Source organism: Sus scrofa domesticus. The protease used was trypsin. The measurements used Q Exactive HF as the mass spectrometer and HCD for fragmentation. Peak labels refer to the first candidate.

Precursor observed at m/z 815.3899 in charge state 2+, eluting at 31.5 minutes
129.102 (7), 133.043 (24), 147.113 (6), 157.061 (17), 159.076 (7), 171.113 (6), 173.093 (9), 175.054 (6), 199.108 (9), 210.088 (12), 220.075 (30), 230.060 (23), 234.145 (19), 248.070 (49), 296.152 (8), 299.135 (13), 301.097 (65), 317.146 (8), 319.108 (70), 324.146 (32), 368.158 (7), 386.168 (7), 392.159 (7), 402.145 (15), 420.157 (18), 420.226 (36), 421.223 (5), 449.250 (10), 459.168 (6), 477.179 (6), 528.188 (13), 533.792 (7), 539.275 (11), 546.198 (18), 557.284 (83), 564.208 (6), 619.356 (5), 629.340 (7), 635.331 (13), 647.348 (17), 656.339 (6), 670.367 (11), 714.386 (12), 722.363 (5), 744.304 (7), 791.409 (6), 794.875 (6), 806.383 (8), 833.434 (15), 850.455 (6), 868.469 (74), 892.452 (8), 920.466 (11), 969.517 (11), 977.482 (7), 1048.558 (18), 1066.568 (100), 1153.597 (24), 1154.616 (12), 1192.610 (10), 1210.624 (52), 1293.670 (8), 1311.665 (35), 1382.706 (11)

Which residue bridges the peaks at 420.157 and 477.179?
Difference 57.022, in line with glycine (G) (residue mass 57.021).

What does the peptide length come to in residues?
A total of 15 residues.

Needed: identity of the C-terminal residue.
Lysine, i.e. K.

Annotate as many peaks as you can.
147.113 → y1+ +K
234.145 → y2+ +S
420.226 → y3+ +W
557.284 → y4+ +H
670.367 → y5+ +I
868.469 → y7+ +PT
969.517 → y8+ +T
1066.568 → y9+ +P
533.792 → y9++
1153.597 → y10+ +S
1210.624 → y11+ +G
1311.665 → y12+ +T
656.339 → y12++
1382.706 → y13+ +A
248.070 → b2+ +C[Carbamidomethyl]S
319.108 → b3+ +A
420.157 → b4+ +T
477.179 → b5+ +G
564.208 → b6+ +S
129.102 → y1-H2O+
539.275 → y4-H2O+
850.455 → y7-H2O+
1048.558 → y9-H2O+
1192.610 → y11-H2O+
1293.670 → y12-H2O+
230.060 → b2-H2O+
301.097 → b3-H2O+
402.145 → b4-H2O+
459.168 → b5-H2O+
546.198 → b6-H2O+
744.304 → b8-H2O+
133.043 → a1+
220.075 → a2+
392.159 → a4+
806.383 → precursor-H2O++
159.076 → internal SA
171.113 → internal PT-CO
173.093 → internal AT
199.108 → internal PT
296.152 → internal HW-CO
317.146 → internal SATG
324.146 → internal HW
449.250 → internal PTIH
635.331 → internal PTIHW
647.348 → internal PTPTIH
722.363 → internal PTIHWS

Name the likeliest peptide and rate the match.
1) C[Carbamidomethyl]SATGSPTPTIHWSK [near certain]

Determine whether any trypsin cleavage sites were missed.
The peptide contains none.

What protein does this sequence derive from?
Basement membrane-specific heparan sulfate proteoglycan core protein (A0A481BCW8), residues 3245 to 3259; it is shared, with other genes numbering 12.

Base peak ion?
The signal at m/z 1066.568 is annotated y9+: the last 9 residues (PTPTIHWSK), charge 1+.